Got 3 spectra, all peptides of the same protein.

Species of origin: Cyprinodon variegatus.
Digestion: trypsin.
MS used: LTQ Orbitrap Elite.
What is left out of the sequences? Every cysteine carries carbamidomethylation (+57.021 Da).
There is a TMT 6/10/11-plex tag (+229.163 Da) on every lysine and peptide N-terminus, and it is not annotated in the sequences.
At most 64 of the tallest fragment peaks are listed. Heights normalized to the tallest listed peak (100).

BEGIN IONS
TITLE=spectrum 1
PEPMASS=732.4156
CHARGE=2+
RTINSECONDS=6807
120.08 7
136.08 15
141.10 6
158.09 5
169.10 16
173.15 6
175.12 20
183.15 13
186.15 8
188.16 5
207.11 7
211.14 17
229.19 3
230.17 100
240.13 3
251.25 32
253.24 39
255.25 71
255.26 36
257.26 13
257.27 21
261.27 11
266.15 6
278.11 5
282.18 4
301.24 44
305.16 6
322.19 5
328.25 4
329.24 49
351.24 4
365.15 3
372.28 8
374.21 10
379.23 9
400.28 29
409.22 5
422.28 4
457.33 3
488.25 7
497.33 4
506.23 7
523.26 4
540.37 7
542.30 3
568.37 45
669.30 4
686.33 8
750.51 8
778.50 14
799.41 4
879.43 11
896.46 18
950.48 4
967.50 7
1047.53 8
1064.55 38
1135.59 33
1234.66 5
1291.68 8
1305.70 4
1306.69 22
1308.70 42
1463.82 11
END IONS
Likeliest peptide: VAPAPLYNSFR, 0.99
Peak annotations:
175.12	y1
322.19	y2
409.22	y3
523.26	y4
686.33	y5
799.41	y6
896.46	y7
967.50	y8
1064.55	y9
1135.59	y10
329.24	b1
400.28	b2
497.33	b3
568.37	b4
778.50	b6
158.09	y1-NH3
305.16	y2-NH3
506.23	y4-NH3
669.30	y5-NH3
879.43	y7-NH3
950.48	y8-NH3
1047.53	y9-NH3
301.24	a1
372.28	a2
540.37	a4
750.51	a6
1463.82	precursor
141.10	AP-CO internal
169.10	AP internal
183.15	PL-CO internal
211.14	PL internal
240.13	APA internal
266.15	PAP internal
278.11	YN internal
282.18	APL internal
365.15	YNS internal
374.21	PLY internal
379.23	PAPL internal
488.25	PLYN internal
542.30	PAPLY internal
120.08	imm. F
136.08	imm. Y
230.17	cleaved tag

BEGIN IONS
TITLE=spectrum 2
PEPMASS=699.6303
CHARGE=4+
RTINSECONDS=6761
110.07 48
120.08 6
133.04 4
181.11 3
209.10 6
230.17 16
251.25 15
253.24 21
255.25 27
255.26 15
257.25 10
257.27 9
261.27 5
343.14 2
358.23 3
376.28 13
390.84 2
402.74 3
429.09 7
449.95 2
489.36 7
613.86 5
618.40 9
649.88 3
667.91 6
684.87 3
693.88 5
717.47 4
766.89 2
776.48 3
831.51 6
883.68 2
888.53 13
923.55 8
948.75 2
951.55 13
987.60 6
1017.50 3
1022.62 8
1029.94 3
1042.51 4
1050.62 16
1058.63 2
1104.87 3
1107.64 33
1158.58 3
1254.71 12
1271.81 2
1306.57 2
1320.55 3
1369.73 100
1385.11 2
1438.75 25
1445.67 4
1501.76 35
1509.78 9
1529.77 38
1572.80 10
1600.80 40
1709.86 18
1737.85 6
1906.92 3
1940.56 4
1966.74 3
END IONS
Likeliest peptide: KGCFVGFDCAHAVGNVELK, 0.99
Peak annotations:
376.28	y1
489.36	y2
618.40	y3
717.47	y4
831.51	y5
888.53	y6
987.60	y7
1058.63	y8
402.74	b3^2
951.55	b4
1050.62	b5
1107.64	b6
1254.71	b7
1369.73	b8
1529.77	b9
1600.80	b10
1737.85	b11
776.48	a3
923.55	a4
1022.62	a5
1501.76	a9
1572.80	a10
1709.86	a11
181.11	AH-CO internal
209.10	AH internal
110.07	imm. H
120.08	imm. F
133.04	imm. C(cam)
230.17	cleaved tag

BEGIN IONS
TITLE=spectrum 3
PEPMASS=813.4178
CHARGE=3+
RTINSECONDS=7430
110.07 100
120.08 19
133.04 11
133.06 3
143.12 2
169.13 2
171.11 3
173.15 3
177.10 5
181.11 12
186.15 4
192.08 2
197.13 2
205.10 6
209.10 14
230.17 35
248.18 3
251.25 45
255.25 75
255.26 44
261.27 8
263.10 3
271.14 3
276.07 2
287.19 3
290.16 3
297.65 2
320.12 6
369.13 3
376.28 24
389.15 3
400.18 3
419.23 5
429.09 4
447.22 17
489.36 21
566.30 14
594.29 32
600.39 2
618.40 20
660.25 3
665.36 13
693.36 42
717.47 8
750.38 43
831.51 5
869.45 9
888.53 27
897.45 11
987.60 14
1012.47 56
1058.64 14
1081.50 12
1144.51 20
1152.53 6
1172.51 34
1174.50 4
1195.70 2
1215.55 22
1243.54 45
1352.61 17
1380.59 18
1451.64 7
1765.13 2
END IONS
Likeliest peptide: GCFVGFDCAHAVGNVELK, 0.99
Peak annotations:
376.28	y1
489.36	y2
618.40	y3
717.47	y4
831.51	y5
888.53	y6
987.60	y7
1058.64	y8
1195.70	y9
287.19	b1
447.22	b2
594.29	b3
693.36	b4
750.38	b5
897.45	b6
1012.47	b7
1172.51	b8
1243.54	b9
1380.59	b10
1451.64	b11
600.39	y3-H2O
419.23	a2
566.30	a3
665.36	a4
869.45	a6
1144.51	a8
1215.55	a9
1352.61	a10
143.12	AV-CO internal
171.11	AV internal
177.10	GF-CO internal
181.11	AH-CO internal
205.10	GF internal
209.10	AH internal
263.10	FD internal
271.14	VGN internal
276.07	DC internal
320.12	GFD internal
369.13	CAH internal
400.18	GNVE internal
110.07	imm. H
120.08	imm. F
133.04	imm. C(cam)
230.17	cleaved tag

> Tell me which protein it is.
Kynureninase (KYNU, A0A3Q2EKS6).

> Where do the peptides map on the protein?
KGCFVGFDCAHAVGNVELK (243-261), GCFVGFDCAHAVGNVELK (244-261), VAPAPLYNSFR (435-445).

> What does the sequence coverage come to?
In residues: 30 of 463, or 6%.